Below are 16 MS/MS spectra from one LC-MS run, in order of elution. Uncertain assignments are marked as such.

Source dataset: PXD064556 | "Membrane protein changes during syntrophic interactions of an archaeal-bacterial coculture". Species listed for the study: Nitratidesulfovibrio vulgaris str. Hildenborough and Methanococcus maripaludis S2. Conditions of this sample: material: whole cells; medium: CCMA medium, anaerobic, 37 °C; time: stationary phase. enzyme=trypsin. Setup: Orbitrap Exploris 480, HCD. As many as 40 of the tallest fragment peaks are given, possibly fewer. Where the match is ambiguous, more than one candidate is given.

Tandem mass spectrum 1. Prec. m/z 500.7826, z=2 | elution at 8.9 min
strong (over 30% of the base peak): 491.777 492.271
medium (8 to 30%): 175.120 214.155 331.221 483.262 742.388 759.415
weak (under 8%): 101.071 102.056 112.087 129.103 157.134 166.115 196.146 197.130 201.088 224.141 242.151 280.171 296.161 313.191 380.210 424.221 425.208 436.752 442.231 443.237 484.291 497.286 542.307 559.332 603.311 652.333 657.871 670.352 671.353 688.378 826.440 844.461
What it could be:
1. QLAEVERR	99%
Fragment assignments: 101.071 -> a1, 102.056 -> imm E, 112.087 -> imm R-17, 175.120 -> y1, 201.088 -> internal AE, 214.155 -> a2, 224.141 -> b2-18, 242.151 -> b2, 280.171 -> y4^2, 296.161 -> b3-17, 313.191 -> b3, 331.221 -> y2, 380.210 -> y6^2, 424.221 -> b4-18, 425.208 -> b4-17, 436.752 -> y7^2, 442.231 -> b4, 443.237 -> y3-17, 491.777 -> precursor-18^2, 492.271 -> precursor-17^2, 542.307 -> y4-17, 559.332 -> y4, 652.333 -> b6-18, 670.352 -> b6, 671.353 -> y5-17, 688.378 -> y5, 742.388 -> y6-17, 759.415 -> y6, 826.440 -> b7

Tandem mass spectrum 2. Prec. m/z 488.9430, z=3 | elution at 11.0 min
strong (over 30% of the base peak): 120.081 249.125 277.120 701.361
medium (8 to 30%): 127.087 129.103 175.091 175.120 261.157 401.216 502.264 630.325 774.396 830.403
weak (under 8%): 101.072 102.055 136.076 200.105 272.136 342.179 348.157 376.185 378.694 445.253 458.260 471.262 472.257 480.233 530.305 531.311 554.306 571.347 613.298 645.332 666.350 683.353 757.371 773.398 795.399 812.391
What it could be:
1. KETVLVEYNNKK	90%
Fragment assignments: 102.055 -> imm E, 129.103 -> y1-18, 136.076 -> imm Y, 458.260 -> b4, 571.347 -> b5, 666.350 -> y5, 795.399 -> y6
Another precursor seems to contribute: FEAQTPER, charge 2, m/z 489.24; its peaks: 175.120 -> y1, 277.120 -> b2, 348.157 -> b3, 401.216 -> y3, 502.264 -> y4, 630.325 -> y5, 701.361 -> y6, 830.403 -> y7

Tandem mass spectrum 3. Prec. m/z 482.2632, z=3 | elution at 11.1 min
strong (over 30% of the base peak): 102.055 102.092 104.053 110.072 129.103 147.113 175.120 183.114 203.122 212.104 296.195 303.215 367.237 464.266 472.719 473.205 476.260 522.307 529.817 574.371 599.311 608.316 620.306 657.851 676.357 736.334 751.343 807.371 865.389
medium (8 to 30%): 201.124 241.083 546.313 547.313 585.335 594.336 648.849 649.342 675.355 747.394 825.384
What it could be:
1. QEELEELGKNKK	90%
Fragment assignments: 102.055 -> imm E, 129.103 -> y1-18, 147.113 -> y1, 241.083 -> b2-17, 464.266 -> y8-18^2, 476.260 -> precursor-18^3, 529.817 -> y9^2, 574.371 -> y5, 585.335 -> y10-18^2, 594.336 -> y10^2

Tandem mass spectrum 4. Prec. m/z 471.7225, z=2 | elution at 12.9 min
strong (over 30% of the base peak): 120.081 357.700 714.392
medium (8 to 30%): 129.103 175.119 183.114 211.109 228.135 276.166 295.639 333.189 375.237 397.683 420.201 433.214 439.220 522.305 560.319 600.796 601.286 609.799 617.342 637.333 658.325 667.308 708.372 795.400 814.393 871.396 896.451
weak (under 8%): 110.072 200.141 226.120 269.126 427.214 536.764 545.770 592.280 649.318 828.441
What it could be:
1. AGFNNYEK	90%
Fragment assignments: 120.081 -> imm F, 129.103 -> y1-18, 439.220 -> y3, 667.308 -> y5, 871.396 -> y7
Another precursor seems to contribute: VPQGHTSADFVTR, charge 3, m/z 472.24; its peaks: 175.119 -> y1, 276.166 -> y2, 375.237 -> y3, 522.305 -> y4, 637.333 -> y5, 708.372 -> y6, 795.400 -> y7, 896.451 -> y8

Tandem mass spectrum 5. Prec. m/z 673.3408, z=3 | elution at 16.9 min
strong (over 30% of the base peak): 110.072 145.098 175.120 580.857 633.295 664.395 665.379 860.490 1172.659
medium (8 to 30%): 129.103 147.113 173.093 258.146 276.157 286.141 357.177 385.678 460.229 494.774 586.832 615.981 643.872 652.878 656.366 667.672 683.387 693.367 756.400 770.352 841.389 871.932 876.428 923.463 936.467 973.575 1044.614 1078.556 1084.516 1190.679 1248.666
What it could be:
1. TANGYKVTVGSVAHPMEEK	99%
Fragment assignments: 110.072 -> imm H, 129.103 -> y1-18, 145.098 -> a2, 147.113 -> y1, 173.093 -> b2, 258.146 -> y2-18, 276.157 -> y2, 385.678 -> y6^2, 615.981 -> y17^3, 633.295 -> y5, 667.672 -> precursor-17^3, 693.367 -> b14^2, 756.400 -> y14^2, 770.352 -> y6, 841.389 -> y7, 871.932 -> b17^2, 923.463 -> y17^2, 1078.556 -> b11, 1084.516 -> y10, 1248.666 -> b13

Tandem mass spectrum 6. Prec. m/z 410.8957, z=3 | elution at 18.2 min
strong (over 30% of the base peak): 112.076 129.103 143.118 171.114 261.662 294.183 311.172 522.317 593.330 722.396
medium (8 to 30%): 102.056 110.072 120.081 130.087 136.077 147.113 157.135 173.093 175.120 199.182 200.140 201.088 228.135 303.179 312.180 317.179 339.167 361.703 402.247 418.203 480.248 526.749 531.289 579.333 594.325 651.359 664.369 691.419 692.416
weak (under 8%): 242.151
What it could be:
1. KLEDLTIDQR	90%
Fragment assignments: 102.056 -> imm E, 175.120 -> y1, 303.179 -> y2, 418.203 -> y3, 531.289 -> y4

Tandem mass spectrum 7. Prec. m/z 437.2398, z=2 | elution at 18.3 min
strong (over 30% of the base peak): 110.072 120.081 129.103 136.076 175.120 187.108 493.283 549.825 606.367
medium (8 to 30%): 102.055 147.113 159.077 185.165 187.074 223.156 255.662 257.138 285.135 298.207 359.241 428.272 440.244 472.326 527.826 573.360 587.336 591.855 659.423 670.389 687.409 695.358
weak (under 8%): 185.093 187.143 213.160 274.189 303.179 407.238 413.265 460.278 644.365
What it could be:
1. DANLEALK	90%
Fragment assignments: 102.055 -> imm E, 129.103 -> y1-18, 147.113 -> y1, 159.077 -> a2, 187.074 -> b2, 460.278 -> y4, 573.360 -> y5, 670.389 -> y6-17, 687.409 -> y6

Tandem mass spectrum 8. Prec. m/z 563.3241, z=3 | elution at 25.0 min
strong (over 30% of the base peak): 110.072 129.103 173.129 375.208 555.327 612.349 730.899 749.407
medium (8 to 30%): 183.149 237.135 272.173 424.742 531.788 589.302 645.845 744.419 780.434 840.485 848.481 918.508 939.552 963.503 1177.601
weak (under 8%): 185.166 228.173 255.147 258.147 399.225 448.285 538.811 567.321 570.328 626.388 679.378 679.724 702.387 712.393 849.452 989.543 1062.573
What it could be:
1. KVGLLDVDVHGPSVPR	99%
Fragment assignments: 110.072 -> imm H, 228.173 -> b2, 237.135 -> internal VH, 255.147 -> y2-17, 272.173 -> y2, 375.208 -> y7^2, 399.225 -> internal GLLD, 424.742 -> y8^2, 531.788 -> y10^2, 538.811 -> b10^2, 555.327 -> y5, 567.321 -> b11^2, 589.302 -> y11^2, 612.349 -> y6, 626.388 -> b6, 645.845 -> y12^2, 702.387 -> y13^2, 730.899 -> y14^2, 749.407 -> y7, 780.434 -> y15^2, 840.485 -> b8, 848.481 -> y8, 939.552 -> b9, 963.503 -> y9, 1062.573 -> y10, 1177.601 -> y11

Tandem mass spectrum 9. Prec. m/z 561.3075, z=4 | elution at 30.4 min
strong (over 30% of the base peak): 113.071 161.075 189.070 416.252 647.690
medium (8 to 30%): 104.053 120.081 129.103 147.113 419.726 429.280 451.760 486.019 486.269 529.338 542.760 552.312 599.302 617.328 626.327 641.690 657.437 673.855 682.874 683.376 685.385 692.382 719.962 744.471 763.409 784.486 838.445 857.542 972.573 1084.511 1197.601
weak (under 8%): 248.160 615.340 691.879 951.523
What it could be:
1. GMLPLREVGGEMDLSKLPATK	99%
Fragment assignments: 104.053 -> imm M, 129.103 -> y1-18, 147.113 -> y1, 161.075 -> a2, 189.070 -> b2, 248.160 -> y2, 416.252 -> y4, 429.280 -> y8^2, 486.019 -> y18^4, 486.269 -> y18^4 M+1, 529.338 -> y5, 552.312 -> y10^2, 615.340 -> y17^3, 647.690 -> y18^3, 657.437 -> y6, 673.855 -> y13^2, 685.385 -> y19^3, 744.471 -> y7, 857.542 -> y8, 972.573 -> y9

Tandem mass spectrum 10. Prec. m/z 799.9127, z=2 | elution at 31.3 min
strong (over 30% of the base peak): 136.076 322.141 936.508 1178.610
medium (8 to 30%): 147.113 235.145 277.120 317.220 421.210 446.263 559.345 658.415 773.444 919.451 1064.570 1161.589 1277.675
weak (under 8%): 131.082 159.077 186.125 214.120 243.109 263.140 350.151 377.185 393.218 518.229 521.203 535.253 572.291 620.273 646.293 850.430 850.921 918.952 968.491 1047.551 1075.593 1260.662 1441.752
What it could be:
1. SAYVNQYDVLEGIK	99%
Fragment assignments: 131.082 -> a2, 136.076 -> imm Y, 147.113 -> y1, 159.077 -> b2, 186.125 -> internal VN-28, 214.120 -> internal VN, 235.145 -> internal YV-28, 243.109 -> internal NQ, 263.140 -> internal YV, 317.220 -> y3, 322.141 -> b3, 377.185 -> internal YVN, 421.210 -> b4, 446.263 -> y4, 518.229 -> b5-17, 521.203 -> internal NQYD, 535.253 -> b5, 559.345 -> y5, 658.415 -> y6, 773.444 -> y7, 936.508 -> y8, 1064.570 -> y9, 1161.589 -> y10-17, 1178.610 -> y10, 1260.662 -> y11-17, 1277.675 -> y11

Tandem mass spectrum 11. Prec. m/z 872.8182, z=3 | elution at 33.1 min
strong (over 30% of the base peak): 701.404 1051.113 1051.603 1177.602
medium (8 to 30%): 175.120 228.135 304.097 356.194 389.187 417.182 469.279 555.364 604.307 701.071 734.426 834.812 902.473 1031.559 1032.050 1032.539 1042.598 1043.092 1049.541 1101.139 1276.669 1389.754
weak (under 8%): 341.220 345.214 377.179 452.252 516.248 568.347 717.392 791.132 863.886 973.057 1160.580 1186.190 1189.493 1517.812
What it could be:
1. DMGLVPGAEVEVVGRAPLRDPVALR	60%
Fragment assignments: 175.120 -> y1, 304.097 -> b3, 389.187 -> a4, 417.182 -> b4, 516.248 -> b5, 555.364 -> y5, 1042.598 -> y20-17^2, 1043.092 -> y20-17^2 M+1
Another precursor seems to contribute: VQQLVQFGQINLSDR, charge 2, m/z 872.98; its peaks: 228.135 -> b2, 356.194 -> b3, 377.179 -> y3, 469.279 -> b4, 568.347 -> b5, 604.307 -> y5, 717.392 -> y6, 902.473 -> y8, 1049.541 -> y9, 1177.602 -> y10, 1276.669 -> y11, 1389.754 -> y12, 1517.812 -> y13

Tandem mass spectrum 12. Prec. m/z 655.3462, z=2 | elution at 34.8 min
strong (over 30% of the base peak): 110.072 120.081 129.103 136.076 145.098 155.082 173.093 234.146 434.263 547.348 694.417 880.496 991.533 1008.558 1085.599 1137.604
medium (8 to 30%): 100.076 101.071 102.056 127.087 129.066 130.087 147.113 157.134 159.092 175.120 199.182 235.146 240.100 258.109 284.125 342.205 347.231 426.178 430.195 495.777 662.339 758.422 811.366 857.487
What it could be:
1. ATEQWFLSISK	99%
Fragment assignments: 101.071 -> imm Q, 102.056 -> imm E, 120.081 -> imm F, 129.103 -> y1-18, 130.087 -> y1-17, 145.098 -> a2, 147.113 -> y1, 155.082 -> b2-18, 159.092 -> imm W, 173.093 -> b2, 234.146 -> y2, 240.100 -> internal EQ-18, 258.109 -> internal EQ, 284.125 -> b3-18, 347.231 -> y3, 430.195 -> b4, 434.263 -> y4, 495.777 -> y8-18^2, 547.348 -> y5, 694.417 -> y6, 880.496 -> y7, 991.533 -> y8-17, 1008.558 -> y8, 1137.604 -> y9

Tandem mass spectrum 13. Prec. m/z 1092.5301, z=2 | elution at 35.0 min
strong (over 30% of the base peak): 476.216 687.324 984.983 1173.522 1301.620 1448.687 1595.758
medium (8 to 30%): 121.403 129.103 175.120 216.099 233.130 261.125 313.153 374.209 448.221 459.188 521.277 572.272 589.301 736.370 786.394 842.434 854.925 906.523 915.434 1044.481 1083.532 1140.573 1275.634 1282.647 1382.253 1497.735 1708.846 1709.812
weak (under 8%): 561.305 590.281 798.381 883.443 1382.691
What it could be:
1. TNPYIFFKEEEVPGGWDR	99%
Fragment assignments: 175.120 -> y1, 216.099 -> b2, 233.130 -> internal PY-28, 261.125 -> internal PY, 313.153 -> b3, 374.209 -> internal PYI, 448.221 -> a4, 459.188 -> b4-17, 476.216 -> b4, 521.277 -> internal PYIF, 561.305 -> a5, 572.272 -> b5-17, 589.301 -> b5, 687.324 -> y6, 736.370 -> b6, 786.394 -> y7, 798.381 -> y13^2, 854.925 -> b15^2, 883.443 -> b7, 915.434 -> y8, 984.983 -> y16^2, 1044.481 -> y9, 1083.532 -> precursor-18^2, 1140.573 -> b9, 1173.522 -> y10, 1301.620 -> y11, 1448.687 -> y12, 1497.735 -> b12, 1595.758 -> y13

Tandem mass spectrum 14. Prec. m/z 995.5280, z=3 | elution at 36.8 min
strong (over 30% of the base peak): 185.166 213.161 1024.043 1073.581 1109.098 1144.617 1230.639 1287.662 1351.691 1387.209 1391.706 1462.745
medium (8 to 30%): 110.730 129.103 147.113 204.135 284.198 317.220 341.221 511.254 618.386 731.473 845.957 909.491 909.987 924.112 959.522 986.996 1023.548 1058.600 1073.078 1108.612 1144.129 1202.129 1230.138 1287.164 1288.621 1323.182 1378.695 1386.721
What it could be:
1. IVAGANGDAAVEVQGRPYSAPEISAMILGK	90%
Fragment assignments: 129.103 -> y1-18, 147.113 -> y1, 185.166 -> a2, 204.135 -> y2, 213.161 -> b2, 284.198 -> b3, 317.220 -> y3, 341.221 -> b4, 909.491 -> y17^2, 909.987 -> y17^2 M+1, 1023.548 -> y19^2, 1024.043 -> y19^2 M+1, 1058.600 -> y10, 1073.078 -> y20^2, 1073.581 -> y20^2 M+1, 1108.612 -> y21^2, 1144.129 -> y22^2, 1230.138 -> y24^2, 1287.164 -> y25^2, 1386.721 -> y28^2

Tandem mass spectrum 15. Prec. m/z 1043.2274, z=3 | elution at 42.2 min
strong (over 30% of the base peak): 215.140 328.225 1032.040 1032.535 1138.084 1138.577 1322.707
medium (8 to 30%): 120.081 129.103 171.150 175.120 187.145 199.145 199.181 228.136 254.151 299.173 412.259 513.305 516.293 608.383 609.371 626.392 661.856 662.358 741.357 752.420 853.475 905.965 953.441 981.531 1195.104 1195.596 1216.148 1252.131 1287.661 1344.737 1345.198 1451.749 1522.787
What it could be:
1. TLIINALNPDPGVTWAEPMLQTHVNNLR	99%
Fragment assignments: 175.120 -> y1, 187.145 -> a2, 215.140 -> b2, 228.136 -> internal IN, 254.151 -> internal PGV, 299.173 -> internal INA, 328.225 -> b3, 412.259 -> internal IINA, 516.293 -> y4, 608.383 -> b6-18, 609.371 -> b6-17, 626.392 -> b6, 661.856 -> y11^2, 662.358 -> y11^2 M+1, 752.420 -> y6, 853.475 -> y7, 981.531 -> y8, 1032.040 -> y18^2, 1032.535 -> y18^2 M+1, 1138.084 -> y20^2, 1138.577 -> y20^2 M+1, 1195.104 -> y21^2, 1322.707 -> y11, 1451.749 -> y12, 1522.787 -> y13

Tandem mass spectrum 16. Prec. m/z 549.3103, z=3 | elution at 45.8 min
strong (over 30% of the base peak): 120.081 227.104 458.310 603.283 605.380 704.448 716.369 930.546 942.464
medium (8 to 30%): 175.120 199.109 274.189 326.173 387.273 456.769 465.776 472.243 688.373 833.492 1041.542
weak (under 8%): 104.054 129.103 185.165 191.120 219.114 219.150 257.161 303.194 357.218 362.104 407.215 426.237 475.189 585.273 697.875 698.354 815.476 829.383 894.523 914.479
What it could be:
1. KLDDMLPEVFALVR	99%
Fragment assignments: 104.054 -> imm M, 120.081 -> imm F, 175.120 -> y1, 191.120 -> internal FA-28, 199.109 -> internal PE-28, 219.114 -> internal FA, 227.104 -> internal PE, 257.161 -> y2-17, 274.189 -> y2, 303.194 -> y5^2, 326.173 -> internal PEV, 357.218 -> b3, 362.104 -> internal DDM, 387.273 -> y3, 407.215 -> b7^2, 456.769 -> y8-18^2, 458.310 -> y4, 465.776 -> y8^2, 472.243 -> b4, 475.189 -> internal LDDM, 585.273 -> b5-18, 603.283 -> b5, 605.380 -> y5, 688.373 -> a6, 698.354 -> b6-18, 704.448 -> y6, 716.369 -> b6, 815.476 -> y7-18, 833.492 -> y7, 930.546 -> y8, 942.464 -> b8, 1041.542 -> b9